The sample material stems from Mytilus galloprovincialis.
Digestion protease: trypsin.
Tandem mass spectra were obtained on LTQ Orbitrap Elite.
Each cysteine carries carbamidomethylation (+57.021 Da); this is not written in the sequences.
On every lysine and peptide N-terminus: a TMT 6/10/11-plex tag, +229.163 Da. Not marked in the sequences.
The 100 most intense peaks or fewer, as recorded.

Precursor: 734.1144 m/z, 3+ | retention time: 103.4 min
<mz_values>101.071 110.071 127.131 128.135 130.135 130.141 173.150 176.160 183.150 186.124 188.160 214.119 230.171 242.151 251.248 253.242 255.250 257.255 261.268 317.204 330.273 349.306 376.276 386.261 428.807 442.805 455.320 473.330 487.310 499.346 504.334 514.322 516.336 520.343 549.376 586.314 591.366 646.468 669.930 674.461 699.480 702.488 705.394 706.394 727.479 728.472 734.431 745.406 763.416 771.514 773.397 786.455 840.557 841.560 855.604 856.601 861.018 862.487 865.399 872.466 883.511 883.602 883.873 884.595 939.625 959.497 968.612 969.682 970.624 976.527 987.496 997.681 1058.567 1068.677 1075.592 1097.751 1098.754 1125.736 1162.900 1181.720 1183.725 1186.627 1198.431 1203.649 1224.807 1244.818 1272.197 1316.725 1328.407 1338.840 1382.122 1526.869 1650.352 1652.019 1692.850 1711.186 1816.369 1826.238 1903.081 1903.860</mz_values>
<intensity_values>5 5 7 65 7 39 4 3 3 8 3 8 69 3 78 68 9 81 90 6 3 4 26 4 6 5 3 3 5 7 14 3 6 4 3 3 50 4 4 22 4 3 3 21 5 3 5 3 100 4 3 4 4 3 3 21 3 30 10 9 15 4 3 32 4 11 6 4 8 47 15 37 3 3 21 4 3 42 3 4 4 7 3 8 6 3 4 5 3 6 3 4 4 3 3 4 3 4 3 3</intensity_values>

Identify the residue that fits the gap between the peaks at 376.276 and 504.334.
The gap amounts to 128.058; the matching residue is glutamine (Q) at residue mass 128.059.

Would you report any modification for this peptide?
No, nothing to report.

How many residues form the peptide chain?
The peptide is 14 residues long.

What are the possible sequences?
1. SKPIIQVNVGDSQK (prob. 99%)

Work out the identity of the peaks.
[(101.071, "immonium Q"), (127.131, "tag reporter"), (128.135, "tag reporter"), (130.135, "tag reporter"), (130.141, "tag reporter"), (186.124, "int(VN-CO)"), (214.119, "int(VN)"), (230.171, "cleaved tag"), (242.151, "int(IQ)"), (317.204, "b1"), (376.276, "y1"), (386.261, "b3^2"), (442.805, "b4^2"), (455.320, "int(KP)"), (487.310, "y2-NH3"), (499.346, "b5^2"), (504.334, "y2"), (591.366, "y3"), (646.468, "a2"), (669.930, "b8^2"), (674.461, "b2"), (706.394, "y4"), (745.406, "y5-H2O"), (763.416, "y5"), (771.514, "b3"), (856.601, "a4"), (862.487, "y6"), (884.595, "b4"), (959.497, "y7-NH3"), (969.682, "a5"), (976.527, "y7"), (997.681, "b5"), (1058.567, "y8-NH3"), (1075.592, "y8"), (1097.751, "a6"), (1098.754, "a6 13C"), (1125.736, "b6"), (1186.627, "y9-NH3"), (1203.649, "y9"), (1224.807, "b7"), (1316.725, "y10"), (1338.840, "b8"), (1526.869, "y12")]

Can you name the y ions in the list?
y1, y2, y3, y4, y5, y6, y7, y8, y9, y10 and y12.